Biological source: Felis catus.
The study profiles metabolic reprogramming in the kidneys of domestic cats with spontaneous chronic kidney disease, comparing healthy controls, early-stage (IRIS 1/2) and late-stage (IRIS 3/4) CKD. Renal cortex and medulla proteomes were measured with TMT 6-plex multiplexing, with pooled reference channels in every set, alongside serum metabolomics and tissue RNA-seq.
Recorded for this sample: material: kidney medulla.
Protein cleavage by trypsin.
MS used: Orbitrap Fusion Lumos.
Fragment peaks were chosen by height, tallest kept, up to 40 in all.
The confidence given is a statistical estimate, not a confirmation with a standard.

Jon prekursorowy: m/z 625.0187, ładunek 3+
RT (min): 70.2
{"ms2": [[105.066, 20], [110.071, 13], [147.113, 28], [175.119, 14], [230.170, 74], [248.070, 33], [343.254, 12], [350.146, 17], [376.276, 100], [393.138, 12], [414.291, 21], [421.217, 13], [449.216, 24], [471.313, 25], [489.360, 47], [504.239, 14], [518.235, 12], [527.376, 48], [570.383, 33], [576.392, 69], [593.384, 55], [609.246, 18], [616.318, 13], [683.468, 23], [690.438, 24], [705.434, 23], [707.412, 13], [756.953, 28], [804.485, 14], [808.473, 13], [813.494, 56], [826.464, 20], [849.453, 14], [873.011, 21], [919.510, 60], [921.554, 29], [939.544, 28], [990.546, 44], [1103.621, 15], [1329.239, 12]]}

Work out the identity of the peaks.
  376.276 y(1)
  489.360 y(2)
  576.392 y(3)
  705.434 y(4)
  707.412 y(10)^2
  756.953 y(11)^2
  813.494 y(12)^2
  248.070 b(2)
  616.318 b(5)
  826.464 b(7)
  939.544 b(8)
  804.485 y(12)-H2O^2
  230.170 tag ion

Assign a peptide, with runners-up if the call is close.
SC(+57.02)LVRPLLNDESLK(+229.16) 99%

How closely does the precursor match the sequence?
Referenced to the computed m/z of 625.0187, the error is +0.1 ppm.

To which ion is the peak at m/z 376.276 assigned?
m/z 376.276 corresponds to y(1), i.e. the last residue (K), charge 1+.

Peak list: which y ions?
y1, y2, y3, y4, y10, y11 and y12.

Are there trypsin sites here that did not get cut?
No missed sites.